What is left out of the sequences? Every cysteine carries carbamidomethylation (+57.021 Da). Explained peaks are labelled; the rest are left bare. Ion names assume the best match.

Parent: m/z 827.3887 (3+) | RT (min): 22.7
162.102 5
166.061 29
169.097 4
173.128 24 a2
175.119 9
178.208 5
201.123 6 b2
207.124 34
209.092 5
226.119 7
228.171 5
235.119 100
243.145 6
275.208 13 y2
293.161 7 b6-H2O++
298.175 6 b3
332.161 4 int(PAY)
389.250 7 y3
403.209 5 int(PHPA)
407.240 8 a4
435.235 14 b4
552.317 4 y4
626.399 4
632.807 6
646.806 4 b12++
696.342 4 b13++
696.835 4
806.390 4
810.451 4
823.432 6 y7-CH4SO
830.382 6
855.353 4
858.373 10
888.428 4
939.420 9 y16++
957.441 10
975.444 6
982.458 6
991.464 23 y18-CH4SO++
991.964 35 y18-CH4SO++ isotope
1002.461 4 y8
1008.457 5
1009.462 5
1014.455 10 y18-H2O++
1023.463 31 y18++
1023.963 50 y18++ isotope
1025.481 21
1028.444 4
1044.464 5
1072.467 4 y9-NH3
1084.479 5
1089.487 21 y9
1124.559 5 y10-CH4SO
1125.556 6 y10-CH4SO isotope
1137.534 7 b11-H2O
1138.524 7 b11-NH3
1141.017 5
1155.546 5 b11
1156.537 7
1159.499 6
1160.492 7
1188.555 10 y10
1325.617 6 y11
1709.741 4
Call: SLPHPAYSSNTHVSDM[Oxidation]STYNKK (confident, 99%)
Modified residues: oxidation on M16; Chemical formula: C106H162N30O37S; Mass error: +0.2 ppm; Protein match: Hypothetical lipoprotein (Fjoh_1698, A5FJ83); Species: Flavobacterium johnsoniae; Observed mass: 2479.144 Da; Order taken from the database: S1-L2, P5-A6, Y7-T11, D15-T18

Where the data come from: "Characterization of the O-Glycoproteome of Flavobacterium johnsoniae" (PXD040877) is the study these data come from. Organism: Flavobacterium johnsoniae UW101. Sample conditions: strain: UW101; extract: SDS-PAGE gel bands, trypsin digest. The protease used was trypsin. MS instrument: Orbitrap Fusion Lumos.